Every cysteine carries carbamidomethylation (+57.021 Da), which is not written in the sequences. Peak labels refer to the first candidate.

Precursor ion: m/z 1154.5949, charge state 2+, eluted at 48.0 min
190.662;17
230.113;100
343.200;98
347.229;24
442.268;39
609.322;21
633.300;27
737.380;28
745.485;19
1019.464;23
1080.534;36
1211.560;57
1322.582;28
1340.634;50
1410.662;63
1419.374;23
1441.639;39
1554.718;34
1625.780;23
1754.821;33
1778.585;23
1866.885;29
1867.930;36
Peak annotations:
mz,ion
347.229,y(3) +LSK
609.322,y(5) +DF
737.380,y(6) +Q
1080.534,y(9) +DDL
1211.560,y(10) +M
1410.662,y(12) +AQ
1866.885,y(16)
230.113,b(2) +TQ
343.200,b(3) +L
442.268,b(4) +V
1322.582,y(11)-NH3
Best match: TQLVLETLAQMDDLQDFLSK
P(correct): 90%
Mods: none; Elemental formula: C101H166N24O35S; Calculated monoisotopic mass: 2307.1668 Da; Error: +3.7 ppm; Bond coverage: 9 of 19; Neutral mass: 2307.175 Da

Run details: Recorded for this sample: organism: Plasmodium falciparum; strain: NF54; extract: streptavidin pull-down of biotinylated proteins; method: nanoLC-MS/MS Orbitrap Exploris 480 DDA positive mode. Proteins were cut into peptides with trypsin. Ion dissociation was performed by HCD.